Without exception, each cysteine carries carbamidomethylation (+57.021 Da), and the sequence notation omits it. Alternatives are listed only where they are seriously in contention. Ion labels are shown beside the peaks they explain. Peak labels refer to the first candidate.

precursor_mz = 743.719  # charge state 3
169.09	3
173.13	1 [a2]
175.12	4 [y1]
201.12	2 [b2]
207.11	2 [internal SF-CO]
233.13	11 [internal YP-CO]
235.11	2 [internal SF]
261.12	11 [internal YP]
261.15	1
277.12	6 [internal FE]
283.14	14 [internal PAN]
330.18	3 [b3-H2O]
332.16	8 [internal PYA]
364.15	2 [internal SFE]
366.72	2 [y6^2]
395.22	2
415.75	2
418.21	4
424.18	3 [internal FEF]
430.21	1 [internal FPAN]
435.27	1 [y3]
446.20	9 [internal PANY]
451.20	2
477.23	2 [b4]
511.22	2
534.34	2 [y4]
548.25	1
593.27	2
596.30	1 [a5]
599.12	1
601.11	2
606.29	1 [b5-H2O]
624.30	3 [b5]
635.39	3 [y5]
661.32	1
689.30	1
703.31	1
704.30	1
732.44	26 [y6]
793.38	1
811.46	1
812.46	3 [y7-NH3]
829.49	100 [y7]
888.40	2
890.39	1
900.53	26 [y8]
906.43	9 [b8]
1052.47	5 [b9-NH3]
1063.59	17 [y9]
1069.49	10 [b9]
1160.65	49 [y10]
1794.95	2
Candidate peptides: {"LSFEFPANYPYAPPTVLFR": "99%"}
PTMs: none
Formula: C110H153N23O27
Theoretical neutral mass: 2228.1306 Da
Cleavages seen: 13 of 18
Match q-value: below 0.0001
From protein: Ubiquitin-conjugating enzyme E2 2 (SMACR_01614, A0A8S9A2B1)
Observed mass: 2228.135 Da

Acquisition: Sampled organism(s): Sordaria macrospora. Sample details: strain: R19027 (wild type); genotype: wild type; genome: PRJNA391581; material: mycelium; time: 7 days; medium: BMM liquid medium; method: trypsin digestion, pH 8. Peptides were produced with trypsin as the protease.